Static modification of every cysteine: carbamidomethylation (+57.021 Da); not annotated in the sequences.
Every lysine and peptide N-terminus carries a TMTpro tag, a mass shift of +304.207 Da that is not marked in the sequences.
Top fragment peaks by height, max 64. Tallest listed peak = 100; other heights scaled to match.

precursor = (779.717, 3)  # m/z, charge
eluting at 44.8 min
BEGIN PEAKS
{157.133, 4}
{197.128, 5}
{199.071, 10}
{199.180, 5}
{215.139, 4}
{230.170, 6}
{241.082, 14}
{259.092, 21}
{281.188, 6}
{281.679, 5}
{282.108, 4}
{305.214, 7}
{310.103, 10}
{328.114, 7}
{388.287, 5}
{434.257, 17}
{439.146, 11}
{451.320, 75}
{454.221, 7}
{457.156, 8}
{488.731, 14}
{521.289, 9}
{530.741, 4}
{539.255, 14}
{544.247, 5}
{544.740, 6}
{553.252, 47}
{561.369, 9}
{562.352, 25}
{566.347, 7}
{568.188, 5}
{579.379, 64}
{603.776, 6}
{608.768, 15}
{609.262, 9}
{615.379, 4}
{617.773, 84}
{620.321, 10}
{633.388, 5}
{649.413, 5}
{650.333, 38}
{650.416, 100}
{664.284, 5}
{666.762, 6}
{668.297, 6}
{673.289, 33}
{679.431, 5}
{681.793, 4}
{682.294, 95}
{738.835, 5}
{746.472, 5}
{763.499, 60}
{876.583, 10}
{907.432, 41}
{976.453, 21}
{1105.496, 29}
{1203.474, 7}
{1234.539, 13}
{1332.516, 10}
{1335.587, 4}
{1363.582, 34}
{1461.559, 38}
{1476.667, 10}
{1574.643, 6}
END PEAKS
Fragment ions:
ion	m/z
y(1) +K	451.320
y(2) +Q	579.379
y(3) +A	650.416
y(4) +L	763.499
y(5) +I	876.583
b(1) +E	434.257
b(2) +S	521.289
b(3) +E	650.333
b(5) +QE	907.432
b(7) +S[Phospho]E	1203.474
b(8) +E	1332.516
b(9) +E	1461.559
b(10) +I	1574.643
y(2)-18	561.369
y(2)-17	562.352
y(2)-17(2+)	281.679
y(3)-17	633.388
y(4)-17	746.472
b(6)-98	976.453
b(7)-98	1105.496
b(8)-98	1234.539
b(9)-98	1363.582
b(10)-98	1476.667
internal EE-18	241.082
internal EE	259.092
intact tag	305.214
Proposed peptide: ESEQES[Phospho]EEEILAQK, probability 0.99
PTMs: phosphorylation on S6 | Intensity explained: 58% | Cleavages seen: 11 of 13 | From protein: HIRA-interacting protein 3 (HIRIP3, Q9BW71) | Position in protein: 222-235 | Order taken from the database: Q4-E5, S6-E7

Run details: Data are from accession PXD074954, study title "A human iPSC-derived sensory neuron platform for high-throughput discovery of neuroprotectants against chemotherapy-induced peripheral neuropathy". Sample source (organism): Homo sapiens. Sample conditions: run type: fraction series; extract: Fe-NTA phosphopeptide enrichment; fraction: 17. Protease used: trypsin. Spectra were recorded on Orbitrap Ascend using HCD fragmentation.